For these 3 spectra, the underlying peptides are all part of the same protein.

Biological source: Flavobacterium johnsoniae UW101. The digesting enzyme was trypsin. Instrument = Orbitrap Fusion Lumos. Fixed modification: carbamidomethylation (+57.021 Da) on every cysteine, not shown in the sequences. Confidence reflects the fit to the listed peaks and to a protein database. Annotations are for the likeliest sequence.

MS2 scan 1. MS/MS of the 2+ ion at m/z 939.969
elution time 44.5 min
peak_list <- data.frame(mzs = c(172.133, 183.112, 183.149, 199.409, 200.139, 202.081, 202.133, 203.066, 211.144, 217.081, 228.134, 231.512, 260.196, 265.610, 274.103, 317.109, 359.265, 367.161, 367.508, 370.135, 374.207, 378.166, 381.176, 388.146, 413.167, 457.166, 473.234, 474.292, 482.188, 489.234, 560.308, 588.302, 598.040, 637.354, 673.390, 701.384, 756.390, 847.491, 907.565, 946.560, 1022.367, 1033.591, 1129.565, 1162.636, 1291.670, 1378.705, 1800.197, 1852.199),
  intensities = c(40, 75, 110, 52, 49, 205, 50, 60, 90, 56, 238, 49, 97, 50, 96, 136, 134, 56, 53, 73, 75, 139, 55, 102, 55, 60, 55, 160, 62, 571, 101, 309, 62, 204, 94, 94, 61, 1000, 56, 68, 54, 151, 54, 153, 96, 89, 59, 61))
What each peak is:
260.20  y2
359.27  y3
474.29  y4
637.35  y5
847.49  y7
946.56  y8
1033.59  y9
1162.64  y10
1291.67  y11
1378.71  y12
228.13  b2
413.17  b4-NH3
200.14  a2
183.15  internal-PI-CO
202.08  internal-NS
203.07  internal-SD
211.14  internal-PI
217.08  internal-SE
274.10  internal-SDA
317.11  internal-NSD
374.21  internal-PIY
378.17  internal-YDV
388.15  internal-NSDA
489.23  internal-PIYD
588.30  internal-PIYDV
701.38  internal-PIYDVL
Peptide call: INSDASEESVPIYDVLK (firm)

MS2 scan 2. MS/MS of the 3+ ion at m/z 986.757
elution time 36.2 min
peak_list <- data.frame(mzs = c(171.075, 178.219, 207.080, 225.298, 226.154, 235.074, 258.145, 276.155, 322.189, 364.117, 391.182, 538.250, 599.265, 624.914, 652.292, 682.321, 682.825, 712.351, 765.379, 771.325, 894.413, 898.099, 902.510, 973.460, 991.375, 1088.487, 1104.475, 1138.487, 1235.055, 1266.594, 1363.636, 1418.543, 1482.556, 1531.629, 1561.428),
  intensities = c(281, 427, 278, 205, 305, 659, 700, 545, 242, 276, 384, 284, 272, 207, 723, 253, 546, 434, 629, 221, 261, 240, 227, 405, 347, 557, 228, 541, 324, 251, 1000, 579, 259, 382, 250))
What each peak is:
276.16  y2
391.18  y3
538.25  y4
652.29  y5
765.38  y6
894.41  y7
1138.49  y9
1266.59  y10
1363.64  y11
682.32  y11²⁺
235.07  b2
364.12  b3
1482.56  b12
258.15  y2-H2O
171.08  b2-CH4SO
1418.54  b12-CH4SO
1531.63  b13-CH4SO
207.08  a2
226.15  internal-PK
599.27  internal-PKDEE
712.35  internal-PKDEEI
Peptide call: M[Oxidation]SEQSCFHCGLEIPKDEEINFDEK (firm)

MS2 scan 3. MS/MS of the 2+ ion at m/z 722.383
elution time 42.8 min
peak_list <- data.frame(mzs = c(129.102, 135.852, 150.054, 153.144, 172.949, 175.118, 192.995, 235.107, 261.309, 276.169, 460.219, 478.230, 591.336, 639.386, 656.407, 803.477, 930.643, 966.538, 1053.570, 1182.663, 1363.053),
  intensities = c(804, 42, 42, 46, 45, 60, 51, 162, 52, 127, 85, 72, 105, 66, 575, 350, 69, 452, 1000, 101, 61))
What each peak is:
175.12  y1
276.17  y2
656.41  y6
803.48  y7
966.54  y8
1053.57  y9
591.34  y10²⁺
478.23  b4
639.39  y6-NH3
460.22  b4-H2O
235.11  a2
Peptide call: DFKSYFPIAVTR (firm)

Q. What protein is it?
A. Copper-exporting ATPase (Fjoh_2536, A5FGV9).

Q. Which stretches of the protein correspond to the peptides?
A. MSEQSCFHCGLEIPKDEEINFDEK (1-24), DFKSYFPIAVTR (296-307), INSDASEESVPIYDVLK (308-324).

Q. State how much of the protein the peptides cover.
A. The peptides include 53 of the 795 residues of the protein (7%).